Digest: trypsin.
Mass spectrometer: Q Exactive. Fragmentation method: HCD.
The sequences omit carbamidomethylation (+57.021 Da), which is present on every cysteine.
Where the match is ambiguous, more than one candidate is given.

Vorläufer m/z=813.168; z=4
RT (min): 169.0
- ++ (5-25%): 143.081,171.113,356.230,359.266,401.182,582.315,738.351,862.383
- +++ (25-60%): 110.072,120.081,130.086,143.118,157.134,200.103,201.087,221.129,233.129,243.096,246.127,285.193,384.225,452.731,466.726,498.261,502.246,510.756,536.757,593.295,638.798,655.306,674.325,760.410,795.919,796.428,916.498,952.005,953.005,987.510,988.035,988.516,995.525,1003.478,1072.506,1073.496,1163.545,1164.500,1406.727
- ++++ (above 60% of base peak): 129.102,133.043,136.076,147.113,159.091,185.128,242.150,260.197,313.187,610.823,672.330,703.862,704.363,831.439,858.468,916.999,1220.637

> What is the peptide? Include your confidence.
LAGSTGANPYACIAAGIAALWGPAHGGANEAVLK [99%]

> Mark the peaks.
110.072 [H immonium], 129.102 [y1-H2O], 130.086 [y1-NH3], 133.043 [C(cam) immonium], 136.076 [Y immonium], 143.081 [int AA], 143.118 [int GI-CO], 147.113 [y1], 157.134 [a2], 159.091 [W immonium], 171.113 [int GI], 185.128 [b2], 200.103 [int AAG], 201.087 [int EA], 242.150 [b3], 260.197 [y2], 313.187 [int IAAG], 359.266 [y3], 498.261 [y10^2+], 582.315 [y12^2+], 610.823 [y13^2+], 655.306 [b8-NH3], 672.330 [b8], 703.862 [y14^2+], 704.363 [y14^2+ iso1], 760.410 [y15^2+], 795.919 [y16^2+], 796.428 [y16^2+ iso1], 831.439 [y17^2+], 858.468 [y9], 916.498 [y19^2+], 916.999 [y19^2+ iso1], 952.005 [y20^2+], 995.525 [y10], 1003.478 [b11], 1220.637 [y13], 1406.727 [y14]